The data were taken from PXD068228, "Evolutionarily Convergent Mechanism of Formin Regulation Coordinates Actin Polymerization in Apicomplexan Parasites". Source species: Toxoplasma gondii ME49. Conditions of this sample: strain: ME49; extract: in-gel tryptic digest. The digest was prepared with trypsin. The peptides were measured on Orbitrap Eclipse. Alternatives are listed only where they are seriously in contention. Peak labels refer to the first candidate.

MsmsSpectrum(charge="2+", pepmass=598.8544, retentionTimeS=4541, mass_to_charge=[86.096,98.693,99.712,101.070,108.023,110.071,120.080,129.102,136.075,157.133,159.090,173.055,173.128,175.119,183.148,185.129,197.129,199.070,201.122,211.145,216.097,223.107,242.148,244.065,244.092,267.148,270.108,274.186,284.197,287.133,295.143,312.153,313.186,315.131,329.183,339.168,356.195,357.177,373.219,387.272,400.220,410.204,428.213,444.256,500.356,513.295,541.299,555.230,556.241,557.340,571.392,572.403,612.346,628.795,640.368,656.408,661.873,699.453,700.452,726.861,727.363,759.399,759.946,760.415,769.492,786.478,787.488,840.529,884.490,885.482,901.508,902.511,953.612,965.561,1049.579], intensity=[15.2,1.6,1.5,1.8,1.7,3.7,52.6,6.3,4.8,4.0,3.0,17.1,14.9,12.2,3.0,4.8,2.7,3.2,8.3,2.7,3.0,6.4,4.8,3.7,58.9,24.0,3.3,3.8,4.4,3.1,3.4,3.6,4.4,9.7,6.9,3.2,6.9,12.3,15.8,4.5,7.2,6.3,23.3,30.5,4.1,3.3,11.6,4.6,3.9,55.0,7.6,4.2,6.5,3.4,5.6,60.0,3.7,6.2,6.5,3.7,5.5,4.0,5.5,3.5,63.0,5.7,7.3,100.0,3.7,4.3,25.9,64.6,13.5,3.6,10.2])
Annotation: 175.119 y1 +R; 373.219 y3 +PT; 444.256 y4 +A; 557.340 y5 +I; 656.408 y6 +V; 769.492 y7 +L; 840.529 y8 +A; 953.612 y9 +I; 173.055 b2 +DG; 244.092 b3 +A; 357.177 b4 +I; 428.213 b5 +A; 541.299 b6 +L; 640.368 b7 +V; 356.195 y3-NH3; 339.168 b4-H2O; 410.204 b5-H2O; 216.097 a3; 329.183 a4; 400.220 a5; 157.133 internal AI-CO; 185.129 internal AI; 242.148 internal GAI; 284.197 internal ALV; 313.186 internal GAIA; 86.096 imm L/I
Interpretation: DGAIALVIAPTR (confidence 99%)
Modifications: none
Precursor error: +1.5 ppm
Bond coverage: 9 of 11
From protein: RNA helicase (TGME49_221660, S8GJH3)